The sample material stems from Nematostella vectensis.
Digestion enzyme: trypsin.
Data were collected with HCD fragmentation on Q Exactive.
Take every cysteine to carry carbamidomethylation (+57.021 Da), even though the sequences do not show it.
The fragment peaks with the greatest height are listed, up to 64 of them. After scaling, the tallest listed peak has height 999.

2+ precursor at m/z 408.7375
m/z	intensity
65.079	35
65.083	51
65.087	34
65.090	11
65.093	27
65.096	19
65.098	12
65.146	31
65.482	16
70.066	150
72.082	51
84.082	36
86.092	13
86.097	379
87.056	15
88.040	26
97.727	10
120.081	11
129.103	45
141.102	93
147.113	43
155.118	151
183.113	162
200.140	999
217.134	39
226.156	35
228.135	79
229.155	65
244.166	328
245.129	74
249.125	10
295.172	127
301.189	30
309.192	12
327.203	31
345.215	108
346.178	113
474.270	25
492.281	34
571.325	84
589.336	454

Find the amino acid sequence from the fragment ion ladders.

The precursor is at m/z 408.7375, its charge is 2+, and its neutral mass is 815.460 Da.

y series, C-terminal residue first, counted from water plus a proton (19.018):
y1 147.113: +128.095 = K
y2 244.166: +97.053 = P
y3 345.215: +101.049 = T
y4 492.281: +147.066 = F
y5 589.336: +97.055 = P
Interval from the last y ion to the full peptide (MH+): 227.13 = possibly A + R, or L/I + N, or Q + V (order not shown)

Partial sequence: [227.13]PFTPK.

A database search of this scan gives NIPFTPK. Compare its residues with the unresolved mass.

- NI: calculated 227.127, observed 227.13
The peptide's calculated mass is 815.454 Da.

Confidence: 99%
What each peak is: 70.066 [immonium P], 84.082 [immonium K-NH3], 86.097 [immonium L/I], 87.056 [a1+], 120.081 [immonium F], 129.103 [y1-H2O+], 147.113 [y1+], 200.140 [a2+], 217.134 [int. PF-CO], 226.156 [y2-H2O+], 228.135 [b2+], 244.166 [y2+], 245.129 [int. PF], 249.125 [int. FT], 295.172 [y5++], 327.203 [y3-H2O+], 345.215 [y3+], 346.178 [int. PFT], 474.270 [y4-H2O+], 492.281 [y4+], 571.325 [y5-H2O+], 589.336 [y5+]